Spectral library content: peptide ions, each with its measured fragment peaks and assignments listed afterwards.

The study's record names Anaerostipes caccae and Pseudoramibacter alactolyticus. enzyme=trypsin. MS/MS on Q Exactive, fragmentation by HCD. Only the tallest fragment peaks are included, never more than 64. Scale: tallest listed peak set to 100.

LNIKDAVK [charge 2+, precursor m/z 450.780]
70.066 34
72.081 37 Imm-V
74.061 4
84.045 11
84.081 32 Imm-K-NH3
86.097 100 Imm-L/I
87.045 5
87.056 20 Imm-N
88.040 16 Imm-D
100.076 5
101.071 16
102.056 6
104.053 3
110.072 7
115.087 14
120.081 6
128.071 3
129.066 4
129.102 36 y1-H2O
130.086 18 y1-NH3
131.094 5
132.077 11
136.076 9
143.082 10
143.118 6
145.097 4
147.113 25 y1
152.071 9
169.133 18
171.076 16
173.092 4
175.119 6
182.045 5
183.113 4
187.072 5
197.129 12
200.140 5 a2
204.136 8
219.080 12
226.082 4
228.135 9 b2
243.108 10
247.075 4
263.069 5
275.171 8
297.119 3
314.147 4
317.218 7 y3
346.208 7
347.205 4
370.722 4
394.237 4 y7 2+
400.730 12
402.248 9
432.245 3 y4
493.250 4
509.275 8
515.323 6
560.337 4 y5
604.331 16
630.370 9
673.430 4 y6
703.389 7
759.392 6
Confidence in the match: 0.99

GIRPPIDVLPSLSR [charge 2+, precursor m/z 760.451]
110.071 56
112.087 12 Imm-R-NH3
115.087 21
120.081 24
129.102 71
136.076 20
143.118 35 a2
147.113 15
159.091 39
171.112 24 b2
175.119 39 y1
183.149 12
185.092 8 internal-PS
187.145 8
197.129 8
201.124 9 internal-SL
209.141 10
216.135 8
217.133 28
233.130 9
237.135 8
244.166 26
245.126 21 y2-NH3
261.122 9
262.150 22 y2
299.220 15 a3
327.213 87 b3
340.141 19
358.150 35
359.158 9
423.226 10 internal-PPID
542.291 15 y5-NH3
559.321 12 y5
597.346 37 y11 2+
611.781 8
666.891 10 y12-NH3 2+
674.830 13
675.829 33
742.932 11
749.432 77 b7
751.445 17 p-H2O 2+
769.413 12
771.471 92 y7
824.387 8
826.436 18
848.500 13 b8
880.414 21
915.494 14
955.547 12
961.592 31 b9
962.577 9
1062.553 37
1067.493 13
1068.520 8
1109.496 8
1111.563 16
1112.584 13
1161.627 16
1162.597 16
1193.686 100 y11
1210.636 8
1276.614 8
1345.758 8 b13
1350.639 8
Confidence in the match: 0.99

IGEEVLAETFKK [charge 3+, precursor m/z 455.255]
98.071 12
101.071 9
102.055 32 Imm-E
110.072 18
115.087 29
120.081 100 Imm-F
120.089 9
128.107 12
129.066 7
129.102 76 y1-H2O
130.087 29 y1-NH3
136.076 10
141.066 15
143.118 16 a2
147.113 42 y1
159.077 30
171.113 16 b2
171.149 75
173.128 34
183.113 9
187.071 71
187.144 8
199.144 29
201.124 41
213.159 8
219.150 37
229.119 17
231.097 9
233.166 28
259.094 14
261.160 12
262.155 20
267.118 8
275.208 16 y2
276.170 15
316.114 54 internal-GEE
324.192 9
364.714 9
387.188 8
401.204 8 a4
415.180 17 internal-GEEV
415.231 13
422.275 11 y3
429.198 17 b4
464.766 8
483.246 8
502.246 11
523.320 24 y4
528.265 15 b5
551.324 9
615.326 15
626.332 17
652.360 22 y5
668.337 14
705.386 13 y6-H2O
723.404 76 y6
728.410 13
765.459 8
766.464 9
829.458 12
836.489 53 y7
935.544 18 y8
939.493 13
1064.582 11 y9
Confidence in the match: 0.99